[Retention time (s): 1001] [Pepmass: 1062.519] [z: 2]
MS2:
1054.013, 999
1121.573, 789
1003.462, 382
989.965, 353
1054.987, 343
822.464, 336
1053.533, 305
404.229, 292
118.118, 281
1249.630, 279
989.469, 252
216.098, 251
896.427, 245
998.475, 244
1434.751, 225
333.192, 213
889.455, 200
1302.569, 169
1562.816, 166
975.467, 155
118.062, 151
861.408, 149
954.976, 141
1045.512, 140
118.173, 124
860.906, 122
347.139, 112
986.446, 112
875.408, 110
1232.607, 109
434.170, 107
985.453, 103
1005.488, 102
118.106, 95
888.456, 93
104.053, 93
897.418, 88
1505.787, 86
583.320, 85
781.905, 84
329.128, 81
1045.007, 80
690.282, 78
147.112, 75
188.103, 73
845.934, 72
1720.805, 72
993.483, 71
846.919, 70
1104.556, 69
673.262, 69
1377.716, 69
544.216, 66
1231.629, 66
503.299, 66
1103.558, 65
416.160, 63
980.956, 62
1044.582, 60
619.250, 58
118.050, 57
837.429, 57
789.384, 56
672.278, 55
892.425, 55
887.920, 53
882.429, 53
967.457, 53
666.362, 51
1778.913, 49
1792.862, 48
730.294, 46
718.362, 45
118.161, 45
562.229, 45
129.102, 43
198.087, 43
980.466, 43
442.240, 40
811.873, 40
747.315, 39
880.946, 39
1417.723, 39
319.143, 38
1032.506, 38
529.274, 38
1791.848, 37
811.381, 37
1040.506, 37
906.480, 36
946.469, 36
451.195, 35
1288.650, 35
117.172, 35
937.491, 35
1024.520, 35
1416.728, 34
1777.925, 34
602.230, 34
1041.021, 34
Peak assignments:
104.053 → Imm-M
129.102 → y(1)-H2O
147.112 → y(1)
188.103 → a(2)
198.087 → b(2)-H2O
216.098 → b(2)
319.143 → a(3)
329.128 → b(3)-H2O
333.192 → y(2)
347.139 → b(3)
404.229 → y(3)
416.160 → b(4)-H2O
434.170 → b(4)
503.299 → y(4)
544.216 → b(5)-H2O
562.229 → b(5)
602.230 → b(6)-NH3
619.250 → b(6)
666.362 → y(5)
672.278 → b(7)-H2O
673.262 → b(7)-NH3
690.282 → b(7)
747.315 → b(8)
781.905 → y(14)^2
811.381 → b(15)^2
822.464 → y(6)
837.429 → y(15)-NH3^2
845.934 → y(15)^2
860.906 → b(16)^2
861.408 → b(16)^2 13C
875.408 → b(9)
880.946 → y(16)-NH3^2
887.920 → b(17)-NH3^2
889.455 → y(16)^2
896.427 → b(17)^2
937.491 → y(7)
946.469 → y(17)-NH3^2
954.976 → y(17)^2
975.467 → a(10)
980.466 → b(18)-H2O^2
980.956 → b(18)-NH3^2
985.453 → b(10)-H2O
986.446 → b(10)-NH3
989.469 → b(18)^2
989.965 → b(18)^2 13C
1003.462 → b(10)
1005.488 → y(18)^2
1024.520 → y(8)
1054.013 → prec-NH3^2
1103.558 → y(9)-H2O
1104.556 → y(9)-NH3
1121.573 → y(9)
1231.629 → y(10)-H2O
1232.607 → y(10)-NH3
1249.630 → y(10)
1302.569 → b(13)
1377.716 → y(11)
1416.728 → y(12)-H2O
1417.723 → y(12)-NH3
1434.751 → y(12)
1505.787 → y(13)
1562.816 → y(14)
1720.805 → b(16)
1791.848 → b(17)
1792.862 → b(17) 13C
Peptide call: NTMSQGAGKQPSDRYVAWK
Estimated confidence: 99%
Also possible: n/a
Mods: none | Cleavages seen: 18 of 18 | Protein match: Tetratricopeptide TPR_2 repeat protein (Amuc_0544, B2UP12) | Residues: 996-1014 | Observed mass: 2123.023 Da | Order taken from the database: none

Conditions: Sampled organism(s): Akkermansia muciniphila ATCC BAA-835. Digestion of the proteins employed trypsin. Run on Orbitrap Exploris 480, fragmented with HCD.